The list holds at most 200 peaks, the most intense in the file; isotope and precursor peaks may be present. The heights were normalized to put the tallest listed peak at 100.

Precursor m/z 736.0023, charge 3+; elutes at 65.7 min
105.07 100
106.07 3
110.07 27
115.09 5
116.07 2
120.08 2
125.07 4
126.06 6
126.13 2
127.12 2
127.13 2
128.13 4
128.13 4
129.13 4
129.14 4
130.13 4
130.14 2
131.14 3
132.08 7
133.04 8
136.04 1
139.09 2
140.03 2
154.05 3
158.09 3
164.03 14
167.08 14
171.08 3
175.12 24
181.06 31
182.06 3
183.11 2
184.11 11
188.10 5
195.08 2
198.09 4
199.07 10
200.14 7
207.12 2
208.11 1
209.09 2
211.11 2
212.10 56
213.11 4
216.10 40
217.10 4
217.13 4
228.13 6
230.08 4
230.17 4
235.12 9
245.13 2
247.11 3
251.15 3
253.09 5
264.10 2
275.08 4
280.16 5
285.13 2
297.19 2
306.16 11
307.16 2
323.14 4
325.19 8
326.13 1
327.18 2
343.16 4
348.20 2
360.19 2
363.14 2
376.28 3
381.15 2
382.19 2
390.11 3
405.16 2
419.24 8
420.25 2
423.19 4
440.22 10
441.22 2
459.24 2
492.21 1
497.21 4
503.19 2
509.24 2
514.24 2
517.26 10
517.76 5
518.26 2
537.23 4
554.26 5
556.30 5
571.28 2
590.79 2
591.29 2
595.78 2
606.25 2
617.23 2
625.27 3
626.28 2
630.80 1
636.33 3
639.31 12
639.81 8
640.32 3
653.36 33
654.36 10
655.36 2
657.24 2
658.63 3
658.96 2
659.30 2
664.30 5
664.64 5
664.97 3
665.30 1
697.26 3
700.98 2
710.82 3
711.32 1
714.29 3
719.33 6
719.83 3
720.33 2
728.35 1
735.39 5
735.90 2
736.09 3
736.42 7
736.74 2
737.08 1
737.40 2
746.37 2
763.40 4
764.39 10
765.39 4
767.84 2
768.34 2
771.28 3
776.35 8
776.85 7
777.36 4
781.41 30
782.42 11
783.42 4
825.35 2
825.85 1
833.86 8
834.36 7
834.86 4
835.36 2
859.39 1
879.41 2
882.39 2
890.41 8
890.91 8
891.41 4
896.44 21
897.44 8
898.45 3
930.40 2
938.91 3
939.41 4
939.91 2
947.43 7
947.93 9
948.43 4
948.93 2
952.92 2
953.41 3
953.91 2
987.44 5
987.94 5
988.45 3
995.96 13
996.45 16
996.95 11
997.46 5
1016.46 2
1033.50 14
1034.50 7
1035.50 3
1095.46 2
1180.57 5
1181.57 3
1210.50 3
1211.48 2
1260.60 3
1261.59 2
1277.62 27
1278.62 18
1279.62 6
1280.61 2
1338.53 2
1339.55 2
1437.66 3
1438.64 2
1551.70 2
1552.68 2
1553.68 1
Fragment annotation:
110.07  immonium H
120.08  immonium F
126.13  reporter
127.12  reporter
127.13  reporter
128.13  reporter
128.13  reporter
129.13  reporter
129.14  reporter
130.13  reporter
130.14  reporter
131.14  reporter
133.04  immonium C(cam)
158.09  y1-NH3
175.12  y1
184.11  int. PN-CO
188.10  a2
198.09  b2-H2O
199.07  b2-NH3
200.14  int. NL-CO
207.12  int. PH-CO
212.10  int. PN
213.11  int. PN+i
216.10  b2
217.10  b2+i
217.13  int. PF-CO
228.13  int. NL
230.08  int. DN
235.12  int. PH
245.13  int. PF
251.15  int. HL
253.09  int. HD
275.08  int. NC[+57.0215]
285.13  int. FH
306.16  y2
307.16  y2+i
325.19  int. PNL
327.18  y5(2+)
343.16  int. NLD
348.20  int. PHL
381.15  int. HDQ
382.19  int. HLM
390.11  int. DNC[+57.0215]
405.16  int. C[+57.0215]PF
419.24  y3
420.25  y3+i
440.22  y7-NH3(2+)
503.19  int. LDNC[+57.0215]
517.26  y8(2+)
517.76  y8(2+)+i
518.26  y8(2+)+2i
554.26  int. PNLDN
556.30  y4
590.79  y9(2+)
591.29  y9(2+)+i
625.27  int. PFHDQ
626.28  int. PFHDQ+i
630.80  y10-NH3(2+)
636.33  y5-NH3
639.31  y10(2+)
639.81  y10(2+)+i
640.32  y10(2+)+2i
653.36  y5
654.36  y5+i
655.36  y5+2i
664.30  y16(3+)
664.64  y16(3+)+i
664.97  y16(3+)+2i
665.30  y16(3+)+3i
710.82  y11-NH3(2+)
711.32  y11-NH3(2+)+i
714.29  int. PNLDNC[+57.0215]
719.33  y11(2+)
719.83  y11(2+)+i
720.33  y11(2+)+2i
764.39  y6-NH3
765.39  y6-NH3+i
767.84  y12-NH3(2+)
768.34  y12-NH3(2+)+i
776.35  y12(2+)
776.85  y12(2+)+i
777.36  y12(2+)+2i
781.41  y6
782.42  y6+i
783.42  y6+2i
825.35  y13-NH3(2+)
825.85  y13-NH3(2+)+i
833.86  y13(2+)
834.36  y13(2+)+i
834.86  y13(2+)+2i
835.36  y13(2+)+3i
879.41  y7-NH3
890.41  y14(2+)
890.91  y14(2+)+i
891.41  y14(2+)+2i
896.44  y7
897.44  y7+i
938.91  y15-NH3(2+)
939.41  y15-NH3(2+)+i
939.91  y15-NH3(2+)+2i
947.43  y15(2+)
947.93  y15(2+)+i
948.43  y15(2+)+2i
948.93  y15(2+)+3i
987.44  y16-NH3(2+)
987.94  y16-NH3(2+)+i
988.45  y16-NH3(2+)+2i
995.96  y16(2+)
996.45  y16(2+)+i
996.95  y16(2+)+2i
997.46  y16(2+)+3i
1033.50  y8
1034.50  y8+i
1035.50  y8+2i
1180.57  y9
1181.57  y9+i
1260.60  y10-NH3
1277.62  y10
1278.62  y10+i
1279.62  y10+2i
1280.61  y10+3i
1437.66  y11
1551.70  y12
Potential peptides: {"SQPNLDNC[+57.0215]PFHDQPHLMR": "99%"}
Calculated mass: 2204.9844 Da | Error: +0.3 ppm | Intensity explained: 71% | Bonds covered: 16 of 17 | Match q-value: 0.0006 | Measured neutral mass: 2204.985 Da

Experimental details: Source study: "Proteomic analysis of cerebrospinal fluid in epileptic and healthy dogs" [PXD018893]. Species: Canis lupus familiaris. Conditions of this sample: material: cerebrospinal fluid. For digestion, trypsin was used. Acquired on Q Exactive Plus.